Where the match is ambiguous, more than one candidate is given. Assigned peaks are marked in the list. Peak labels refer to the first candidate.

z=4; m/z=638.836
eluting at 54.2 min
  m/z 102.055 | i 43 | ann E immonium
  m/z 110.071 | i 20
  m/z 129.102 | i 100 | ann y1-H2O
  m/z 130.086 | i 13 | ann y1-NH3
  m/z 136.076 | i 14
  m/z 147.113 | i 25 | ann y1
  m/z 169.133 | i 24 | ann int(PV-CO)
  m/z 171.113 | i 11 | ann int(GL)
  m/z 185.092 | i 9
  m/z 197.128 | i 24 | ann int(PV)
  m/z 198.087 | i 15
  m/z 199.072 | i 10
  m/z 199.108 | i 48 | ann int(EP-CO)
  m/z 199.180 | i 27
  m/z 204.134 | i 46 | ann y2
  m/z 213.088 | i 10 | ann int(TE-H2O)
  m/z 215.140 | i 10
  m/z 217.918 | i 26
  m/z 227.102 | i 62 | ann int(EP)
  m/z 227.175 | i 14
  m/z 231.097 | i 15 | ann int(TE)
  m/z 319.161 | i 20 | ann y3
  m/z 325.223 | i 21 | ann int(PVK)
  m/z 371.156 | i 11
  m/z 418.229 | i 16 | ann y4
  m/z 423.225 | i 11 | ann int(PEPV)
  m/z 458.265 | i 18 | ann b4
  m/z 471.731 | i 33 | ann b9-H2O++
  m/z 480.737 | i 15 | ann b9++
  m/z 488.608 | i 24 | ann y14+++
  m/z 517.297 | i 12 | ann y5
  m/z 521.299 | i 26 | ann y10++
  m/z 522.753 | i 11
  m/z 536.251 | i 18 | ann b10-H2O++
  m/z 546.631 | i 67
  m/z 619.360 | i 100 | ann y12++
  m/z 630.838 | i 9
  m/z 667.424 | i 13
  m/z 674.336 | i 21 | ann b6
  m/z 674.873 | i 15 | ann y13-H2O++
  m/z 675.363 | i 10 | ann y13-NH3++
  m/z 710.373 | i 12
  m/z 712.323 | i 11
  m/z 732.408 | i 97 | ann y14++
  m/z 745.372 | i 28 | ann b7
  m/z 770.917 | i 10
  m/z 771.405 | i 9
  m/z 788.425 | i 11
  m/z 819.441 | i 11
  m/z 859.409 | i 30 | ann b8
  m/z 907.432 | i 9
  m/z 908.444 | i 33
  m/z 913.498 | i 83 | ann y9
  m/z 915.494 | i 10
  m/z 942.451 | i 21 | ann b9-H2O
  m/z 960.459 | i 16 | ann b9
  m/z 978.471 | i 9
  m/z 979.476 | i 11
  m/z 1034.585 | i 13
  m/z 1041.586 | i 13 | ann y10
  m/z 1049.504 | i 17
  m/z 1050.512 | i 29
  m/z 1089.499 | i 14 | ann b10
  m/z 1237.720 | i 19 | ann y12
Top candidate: KTEVSEANTEPEPVKPEGLVVN[Deamidated]GK (very likely)
Chemical formula: C110H182N28O41
Monoisotopic mass: 2551.3017 Da
Explained intensity: 71%
Bonds covered: 14 of 23
Protein match: Beta-adducin (Add2, Q9QYB8)
Location: 628-651
Taxon: Mus musculus
Precursor neutral mass: 2551.315 Da
Order not shown by the fragments: K1-V4, S5-E6, P11-E12, P13-V14, P16-L19

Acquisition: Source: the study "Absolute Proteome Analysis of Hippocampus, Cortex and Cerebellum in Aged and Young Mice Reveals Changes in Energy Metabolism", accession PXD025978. The analysed material came from Mus musculus. Experimental condition: strain: C57BL/10J; extract: SDS lysate, MED FASP LysC and trypsin digest. The protease used was trypsin. Fragmentation: HCD; instrument: Q Exactive HF.